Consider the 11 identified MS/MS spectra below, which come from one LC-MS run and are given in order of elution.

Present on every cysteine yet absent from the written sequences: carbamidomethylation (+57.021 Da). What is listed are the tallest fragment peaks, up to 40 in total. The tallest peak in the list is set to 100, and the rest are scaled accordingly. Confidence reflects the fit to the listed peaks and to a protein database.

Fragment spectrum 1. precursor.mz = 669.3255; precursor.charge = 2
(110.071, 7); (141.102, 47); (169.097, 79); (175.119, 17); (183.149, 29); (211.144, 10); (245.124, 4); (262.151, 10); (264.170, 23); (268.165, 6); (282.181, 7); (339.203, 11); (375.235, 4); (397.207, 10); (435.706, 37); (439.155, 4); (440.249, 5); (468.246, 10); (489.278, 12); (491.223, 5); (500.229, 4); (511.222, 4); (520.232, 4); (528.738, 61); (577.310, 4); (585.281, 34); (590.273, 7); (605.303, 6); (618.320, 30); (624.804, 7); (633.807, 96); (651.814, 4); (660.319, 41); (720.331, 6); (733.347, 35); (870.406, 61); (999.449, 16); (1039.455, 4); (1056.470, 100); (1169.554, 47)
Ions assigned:
* 175.119 = y1+
* 262.151 = y2+
* 375.235 = y3+
* 489.278 = y4+
* 618.320 = y5+
* 733.347 = y6+
* 870.406 = y7+
* 435.706 = y7++
* 999.449 = y8+
* 500.229 = y8++
* 1056.470 = y9+
* 528.738 = y9++
* 1169.554 = y10+
* 585.281 = y10++
* 633.807 = y11++
* 169.097 = b2+
* 282.181 = b3+
* 339.203 = b4+
* 468.246 = b5+
* 605.303 = b6+
* 720.331 = b7+
* 245.124 = y2-NH3+
* 491.223 = y8-H2O++
* 624.804 = y11-H2O++
* 264.170 = b3-H2O+
* 141.102 = a2+
* 440.249 = a5+
* 577.310 = a6+
* 660.319 = p-H2O++
* 183.149 = internal PI-CO
* 211.144 = internal PI
* 268.165 = internal PIG
* 397.207 = internal PIGE
* 439.155 = internal GEHD
* 110.071 = imm H
Matches:
1. APIGEHDENISR [0.99]
Theoretical neutral mass: 1336.6371 Da | Precursor error: -0.5 ppm

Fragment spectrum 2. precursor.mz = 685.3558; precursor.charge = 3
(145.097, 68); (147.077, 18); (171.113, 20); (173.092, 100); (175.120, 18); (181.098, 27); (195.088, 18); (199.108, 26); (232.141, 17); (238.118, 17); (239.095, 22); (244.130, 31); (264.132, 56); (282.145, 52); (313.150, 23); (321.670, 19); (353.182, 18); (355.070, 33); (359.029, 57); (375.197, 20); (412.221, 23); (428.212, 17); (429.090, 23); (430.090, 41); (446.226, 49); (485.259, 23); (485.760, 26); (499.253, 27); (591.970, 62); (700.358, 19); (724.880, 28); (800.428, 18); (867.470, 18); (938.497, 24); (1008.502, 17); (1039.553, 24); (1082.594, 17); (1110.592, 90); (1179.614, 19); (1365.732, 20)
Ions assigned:
* 147.077 = y2+
* 446.226 = y5+
* 173.092 = b2+
* 244.130 = b3+
* 800.428 = b8+
* 1039.553 = b11+
* 1110.592 = b12+
* 428.212 = y5-H2O+
* 499.253 = y6-H2O+
* 313.150 = b4-H2O+
* 412.221 = b5-H2O+
* 724.880 = b16-H2O++
* 145.097 = a2+
* 1082.594 = a12+
* 171.113 = internal PT-CO
* 181.098 = internal PT-H2O
* 199.108 = internal PT
Matches:
1. TAASVVDRPAAAPSTAAAPTTAG [0.90]
Theoretical neutral mass: 2053.0440 Da | Precursor error: +0.8 ppm

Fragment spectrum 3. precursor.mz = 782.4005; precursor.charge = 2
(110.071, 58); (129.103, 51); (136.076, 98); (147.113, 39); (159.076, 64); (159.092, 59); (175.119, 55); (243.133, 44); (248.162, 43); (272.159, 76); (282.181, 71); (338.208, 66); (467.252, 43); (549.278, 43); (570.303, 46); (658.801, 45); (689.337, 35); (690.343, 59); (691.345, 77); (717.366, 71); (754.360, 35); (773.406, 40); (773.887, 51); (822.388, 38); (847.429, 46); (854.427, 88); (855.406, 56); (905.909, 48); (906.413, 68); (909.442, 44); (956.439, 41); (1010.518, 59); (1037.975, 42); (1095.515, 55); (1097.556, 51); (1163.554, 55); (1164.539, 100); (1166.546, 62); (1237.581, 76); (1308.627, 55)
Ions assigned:
* 147.113 = y1+
* 248.162 = y2+
* 570.303 = y5+
* 717.366 = y6+
* 854.427 = y7+
* 1010.518 = y9+
* 1097.556 = y10+
* 549.278 = y10++
* 338.208 = b3+
* 467.252 = b4+
* 847.429 = b8+
* 129.103 = y1-H2O+
* 773.406 = p-H2O++
* 773.887 = p-NH3++
* 110.071 = imm H
Matches:
1. [Gln->pyro-Glu]-QLLESGVHFGHQTK [0.99]
Theoretical neutral mass: 1562.7841 Da | Precursor error: +1.5 ppm
Probably co-isolated: SAIYTTSDAQAAAADASRDGFEK/3 at m/z 782.70, with b2+ 159.076, b3+ 272.159, y8+ 909.442, y10+ 1095.515, y11+ 1166.546, y12+ 1237.581, y13+ 1308.627

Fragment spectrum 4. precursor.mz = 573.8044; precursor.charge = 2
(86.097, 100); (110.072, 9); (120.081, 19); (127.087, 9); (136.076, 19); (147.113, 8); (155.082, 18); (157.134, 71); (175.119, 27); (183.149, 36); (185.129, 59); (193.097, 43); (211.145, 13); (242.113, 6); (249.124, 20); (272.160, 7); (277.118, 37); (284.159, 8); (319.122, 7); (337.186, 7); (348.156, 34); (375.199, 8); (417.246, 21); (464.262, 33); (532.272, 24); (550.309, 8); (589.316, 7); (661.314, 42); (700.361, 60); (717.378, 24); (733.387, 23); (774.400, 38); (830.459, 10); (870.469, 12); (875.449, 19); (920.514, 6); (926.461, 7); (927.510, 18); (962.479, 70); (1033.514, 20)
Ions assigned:
* 175.119 = y1+
* 417.246 = y3+
* 532.272 = y4+
* 661.314 = y5+
* 774.400 = y6+
* 875.449 = y7+
* 962.479 = y8+
* 1033.514 = y9+
* 185.129 = b2+
* 272.160 = b3+
* 157.134 = a2+
* 86.097 = imm L/I
Matches:
1. LASTLEDLER [0.99]
Theoretical neutral mass: 1145.5928 Da | Precursor error: +1.2 ppm
Probably co-isolated: GYPIQELAEK/2 at m/z 574.30, with y1+ 147.113, y5+ 589.316, y6+ 717.378, y7+ 830.459, y8+ 927.510

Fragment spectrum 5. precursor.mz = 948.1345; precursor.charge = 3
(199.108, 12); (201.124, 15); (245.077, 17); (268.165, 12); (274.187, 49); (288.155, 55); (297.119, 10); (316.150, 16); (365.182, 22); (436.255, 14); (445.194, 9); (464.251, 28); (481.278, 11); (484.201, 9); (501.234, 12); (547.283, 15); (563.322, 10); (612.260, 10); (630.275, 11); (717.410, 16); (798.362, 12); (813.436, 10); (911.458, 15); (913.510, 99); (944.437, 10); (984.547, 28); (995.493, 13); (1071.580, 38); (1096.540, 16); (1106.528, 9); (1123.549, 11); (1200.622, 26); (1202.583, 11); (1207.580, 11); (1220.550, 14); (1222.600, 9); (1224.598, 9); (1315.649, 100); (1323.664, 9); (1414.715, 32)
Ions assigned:
* 288.155 = y3+
* 201.124 = b2+
* 316.150 = b3+
* 445.194 = b4+
* 630.275 = b6+
* 944.437 = b9+
* 1220.550 = b11+
* 484.201 = b5-H2O+
* 612.260 = b6-H2O+
* 798.362 = b8-H2O+
Matches:
1. SLDEGQSVQFEIVQGQKGPQADNVTPA [0.90]
Theoretical neutral mass: 2841.3781 Da | Precursor error: +1.3 ppm
Probably co-isolated: VNGPLVDESAPVGLTGDVR/2 at m/z 948.00, with y2+ 274.187, b5+ 481.278, y5+ 547.283, y9+ 913.510, y10+ 984.547, y11+ 1071.580, y12+ 1200.622, y13+ 1315.649, y14+ 1414.715

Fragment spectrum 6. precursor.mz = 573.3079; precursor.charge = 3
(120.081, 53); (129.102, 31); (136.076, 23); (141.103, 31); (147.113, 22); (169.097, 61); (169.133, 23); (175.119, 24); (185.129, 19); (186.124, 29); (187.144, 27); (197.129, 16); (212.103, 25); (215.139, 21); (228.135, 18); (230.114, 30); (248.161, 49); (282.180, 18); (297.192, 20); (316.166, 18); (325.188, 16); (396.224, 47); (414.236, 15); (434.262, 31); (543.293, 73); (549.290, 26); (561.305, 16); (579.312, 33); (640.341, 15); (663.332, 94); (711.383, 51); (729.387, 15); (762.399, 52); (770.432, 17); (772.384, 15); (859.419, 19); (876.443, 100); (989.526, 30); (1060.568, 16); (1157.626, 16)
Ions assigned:
* 147.113 = y1+
* 248.161 = y2+
* 434.262 = y4+
* 549.290 = y5+
* 663.332 = y6+
* 762.399 = y7+
* 876.443 = y8+
* 989.526 = y9+
* 1060.568 = y10+
* 1157.626 = y11+
* 579.312 = y11++
* 230.114 = b3+
* 414.236 = b5+
* 561.305 = b6+
* 729.387 = b8+
* 129.102 = y1-H2O+
* 859.419 = y8-NH3+
* 212.103 = b3-H2O+
* 325.188 = b4-H2O+
* 396.224 = b5-H2O+
* 543.293 = b6-H2O+
* 640.341 = b7-H2O+
* 711.383 = b8-H2O+
* 141.103 = internal PA-CO
* 169.097 = internal PA
* 185.129 = internal LA
* 187.144 = internal TL-CO
* 197.129 = internal TL-H2O
* 215.139 = internal TL
* 228.135 = internal IN
* 282.180 = internal PAI
* 316.166 = internal AFP
* 120.081 = imm F
Matches:
1. AGTLAFPAINVNDSVTK [0.99]
Theoretical neutral mass: 1716.9046 Da | Precursor error: -1.6 ppm

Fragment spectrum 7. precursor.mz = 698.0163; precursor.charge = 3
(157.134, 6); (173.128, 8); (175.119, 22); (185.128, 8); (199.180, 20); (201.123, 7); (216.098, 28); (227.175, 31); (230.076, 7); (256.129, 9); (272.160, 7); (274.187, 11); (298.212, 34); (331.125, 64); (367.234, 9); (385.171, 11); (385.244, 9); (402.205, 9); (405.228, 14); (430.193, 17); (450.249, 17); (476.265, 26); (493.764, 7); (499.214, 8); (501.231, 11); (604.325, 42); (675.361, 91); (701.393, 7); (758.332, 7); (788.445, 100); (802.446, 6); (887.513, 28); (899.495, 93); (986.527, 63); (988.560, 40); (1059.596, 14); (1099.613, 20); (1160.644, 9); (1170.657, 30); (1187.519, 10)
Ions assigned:
* 175.119 = y1+
* 274.187 = y2+
* 405.228 = y3+
* 476.265 = y4+
* 604.325 = y5+
* 675.361 = y6+
* 788.445 = y7+
* 887.513 = y8+
* 988.560 = y9+
* 1059.596 = y10+
* 1160.644 = y11+
* 216.098 = b2+
* 331.125 = b3+
* 430.193 = b4+
* 501.231 = b5+
* 1187.519 = b13-H2O+
* 157.134 = internal LA-CO
* 173.128 = internal TV-CO
* 185.128 = internal LA
* 201.123 = internal TV
* 230.076 = internal ND
* 272.160 = internal ATV
* 385.244 = internal ATVL
Matches:
1. TNDVAGDGTTTATVLAQAMVR [0.99]
Theoretical neutral mass: 2091.0266 Da | Precursor error: +0.2 ppm
Probably co-isolated: LLALSPTGELNLR/2 at m/z 698.91, with b2+ 227.175, b3+ 298.212, y6+ 701.393, y7+ 802.446, y8+ 899.495, y9+ 986.527, y10+ 1099.613

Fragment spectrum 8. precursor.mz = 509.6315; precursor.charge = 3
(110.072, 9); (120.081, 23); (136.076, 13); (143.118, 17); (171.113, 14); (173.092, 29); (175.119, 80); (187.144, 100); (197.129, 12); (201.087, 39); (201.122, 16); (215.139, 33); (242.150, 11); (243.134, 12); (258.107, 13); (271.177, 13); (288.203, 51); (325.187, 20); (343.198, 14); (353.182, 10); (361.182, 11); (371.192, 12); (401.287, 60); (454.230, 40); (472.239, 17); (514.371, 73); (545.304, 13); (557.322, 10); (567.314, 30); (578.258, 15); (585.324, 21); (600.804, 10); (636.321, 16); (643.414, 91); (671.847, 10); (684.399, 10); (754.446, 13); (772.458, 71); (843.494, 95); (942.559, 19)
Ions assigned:
* 175.119 = y1+
* 288.203 = y2+
* 401.287 = y3+
* 514.371 = y4+
* 643.414 = y5+
* 772.458 = y6+
* 843.494 = y7+
* 942.559 = y8+
* 215.139 = b2+
* 472.239 = b5+
* 585.324 = b6+
* 684.399 = b7+
* 271.177 = y2-NH3+
* 754.446 = y6-H2O+
* 197.129 = b2-H2O+
* 454.230 = b5-H2O+
* 567.314 = b6-H2O+
* 187.144 = a2+
* 143.118 = internal GL-CO
* 171.113 = internal GL
* 173.092 = internal EA-CO
* 201.087 = internal EA
* 242.150 = internal AGL
* 243.134 = internal IE
* 258.107 = internal EAG
* 371.192 = internal IEAG
Matches:
1. TIEAGLVAEELLLR [0.99]
Theoretical neutral mass: 1525.8716 Da | Precursor error: +0.7 ppm

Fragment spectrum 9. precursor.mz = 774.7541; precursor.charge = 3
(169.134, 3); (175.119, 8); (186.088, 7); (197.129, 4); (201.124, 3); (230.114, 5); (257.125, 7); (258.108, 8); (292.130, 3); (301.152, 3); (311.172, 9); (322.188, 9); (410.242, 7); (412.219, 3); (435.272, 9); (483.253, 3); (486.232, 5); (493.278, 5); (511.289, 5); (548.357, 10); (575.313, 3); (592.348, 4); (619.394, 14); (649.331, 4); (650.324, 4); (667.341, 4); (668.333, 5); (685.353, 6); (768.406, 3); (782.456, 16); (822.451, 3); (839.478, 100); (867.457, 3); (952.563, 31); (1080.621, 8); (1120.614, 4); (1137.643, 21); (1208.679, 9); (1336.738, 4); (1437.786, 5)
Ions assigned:
* 175.119 = y1+
* 322.188 = y2+
* 435.272 = y3+
* 548.357 = y4+
* 619.394 = y5+
* 782.456 = y6+
* 839.478 = y7+
* 952.563 = y8+
* 1080.621 = y9+
* 1137.643 = y10+
* 1208.679 = y11+
* 1336.738 = y13+
* 1437.786 = y14+
* 685.353 = b7+
* 822.451 = y7-NH3+
* 1120.614 = y10-NH3+
* 258.108 = b3-H2O+
* 667.341 = b7-H2O+
* 867.457 = b9-H2O+
* 169.134 = internal PV-CO
* 186.088 = internal GQ
* 197.129 = internal PV
* 201.124 = internal VT
* 230.114 = internal TGA
* 257.125 = internal AGQ
* 292.130 = internal GYA
* 301.152 = internal TGAA
* 311.172 = internal PVN
* 410.242 = internal PVNV
* 412.219 = internal TPVN
* 511.289 = internal PVNVT
Matches:
1. SSTPVNVTVTGAAGQIGYALLFR [0.99]
Theoretical neutral mass: 2321.2379 Da | Precursor error: +1.1 ppm

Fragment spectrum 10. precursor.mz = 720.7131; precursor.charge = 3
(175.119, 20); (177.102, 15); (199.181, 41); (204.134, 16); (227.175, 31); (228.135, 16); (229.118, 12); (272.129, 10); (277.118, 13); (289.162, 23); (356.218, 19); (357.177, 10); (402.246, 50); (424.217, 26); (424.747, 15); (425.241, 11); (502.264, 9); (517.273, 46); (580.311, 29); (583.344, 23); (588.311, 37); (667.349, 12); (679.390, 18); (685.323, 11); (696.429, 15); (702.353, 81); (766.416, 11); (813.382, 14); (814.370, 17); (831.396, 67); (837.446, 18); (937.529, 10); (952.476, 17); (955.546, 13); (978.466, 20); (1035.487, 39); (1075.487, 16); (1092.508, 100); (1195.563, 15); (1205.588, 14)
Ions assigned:
* 175.119 = y1+
* 289.162 = y2+
* 402.246 = y3+
* 517.273 = y4+
* 588.311 = y5+
* 702.353 = y6+
* 831.396 = y7+
* 978.466 = y8+
* 1035.487 = y9+
* 1092.508 = y10+
* 1205.588 = y11+
* 227.175 = b2+
* 356.218 = b3+
* 583.344 = b5+
* 696.429 = b6+
* 955.546 = b9+
* 685.323 = y6-NH3+
* 813.382 = y7-H2O+
* 814.370 = y7-NH3+
* 1075.487 = y10-NH3+
* 937.529 = b9-H2O+
* 199.181 = a2+
* 228.135 = internal LN
* 229.118 = internal DI
* 277.118 = internal FE
* 357.177 = internal ELN
Matches:
1. LLELNITSALGGFENADINR [0.99]
Theoretical neutral mass: 2159.1222 Da | Precursor error: -2.2 ppm

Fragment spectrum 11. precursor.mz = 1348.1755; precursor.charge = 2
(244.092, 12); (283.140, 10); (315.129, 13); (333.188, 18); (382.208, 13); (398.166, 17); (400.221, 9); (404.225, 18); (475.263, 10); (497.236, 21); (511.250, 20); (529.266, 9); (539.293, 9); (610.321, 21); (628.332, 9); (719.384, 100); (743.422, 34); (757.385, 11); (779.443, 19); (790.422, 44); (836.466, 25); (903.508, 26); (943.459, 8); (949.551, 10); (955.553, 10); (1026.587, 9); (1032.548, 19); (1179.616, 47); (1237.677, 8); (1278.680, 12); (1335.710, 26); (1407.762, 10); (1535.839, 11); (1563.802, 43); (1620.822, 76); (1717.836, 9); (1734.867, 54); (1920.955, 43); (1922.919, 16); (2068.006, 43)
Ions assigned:
* 333.188 = y3+
* 404.225 = y4+
* 475.263 = y5+
* 719.384 = y7+
* 790.422 = y8+
* 903.508 = y9+
* 1032.548 = y10+
* 1179.616 = y11+
* 1278.680 = y12+
* 1335.710 = y13+
* 1563.802 = y15+
* 1620.822 = y16+
* 1734.867 = y17+
* 1920.955 = y18+
* 2068.006 = y19+
* 529.266 = b6+
* 628.332 = b7+
* 1717.836 = y17-NH3+
* 511.250 = b6-H2O+
* 610.321 = b7-H2O+
* 757.385 = b8-H2O+
* 943.459 = b9-H2O+
* 244.092 = internal DGA
* 315.129 = internal DGAA
Matches:
1. LDGAATVFWNGPMGVFELAPFAAGTR [0.99]
Theoretical neutral mass: 2694.3264 Da | Precursor error: +3.7 ppm

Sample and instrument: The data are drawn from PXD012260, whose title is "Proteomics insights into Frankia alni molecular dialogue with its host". The sample was obtained from Frankia alni ACN14a. The sample: strain: ACN14a. Protein digestion was performed with trypsin. The instrument was Q Exactive.